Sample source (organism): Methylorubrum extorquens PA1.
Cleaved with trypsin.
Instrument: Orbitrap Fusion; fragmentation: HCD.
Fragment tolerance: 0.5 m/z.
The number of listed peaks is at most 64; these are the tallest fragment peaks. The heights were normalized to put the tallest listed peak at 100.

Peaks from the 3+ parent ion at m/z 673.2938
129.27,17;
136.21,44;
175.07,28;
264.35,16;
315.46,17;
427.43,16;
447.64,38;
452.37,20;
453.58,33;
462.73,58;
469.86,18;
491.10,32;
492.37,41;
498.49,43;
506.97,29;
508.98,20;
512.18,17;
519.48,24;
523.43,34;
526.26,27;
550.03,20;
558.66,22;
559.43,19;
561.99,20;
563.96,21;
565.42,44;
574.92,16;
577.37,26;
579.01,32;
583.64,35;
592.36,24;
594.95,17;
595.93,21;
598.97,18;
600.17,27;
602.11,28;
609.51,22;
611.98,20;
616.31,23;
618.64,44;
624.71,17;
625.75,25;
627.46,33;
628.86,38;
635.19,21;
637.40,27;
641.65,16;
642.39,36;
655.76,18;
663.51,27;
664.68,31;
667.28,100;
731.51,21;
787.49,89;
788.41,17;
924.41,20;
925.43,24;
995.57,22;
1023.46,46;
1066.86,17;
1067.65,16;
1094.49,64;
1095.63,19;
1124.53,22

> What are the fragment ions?
mz,ion
136.21,Y immonium
175.07,y1
447.64,b8++
462.73,y7++
498.49,y8++
512.18,b9++
526.26,y4
616.31,b11++
627.46,y5
667.28,parent-H2O+++
731.51,b7
787.49,y6
788.41,y6 M+1
924.41,y7
995.57,y8
1023.46,b9
1094.49,b10
1095.63,b10 M+1
1124.53,y9

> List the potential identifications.
1. ASRGEETYEAHC[+57.0215]TSTYR - almost certain, 99%

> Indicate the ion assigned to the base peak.
The ion parent-H2O+++ accounts for m/z 667.28: the whole peptide after loss of water.

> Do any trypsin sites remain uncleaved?
Missed sites: 1, after R3.

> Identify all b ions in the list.
b7, b8, b9, b10 and b11.

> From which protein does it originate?
DUF4440 domain-containing protein (KEC54_26890, A0AAX3WHF7), residues 81 to 97; number of other genes with the same peptide: 2.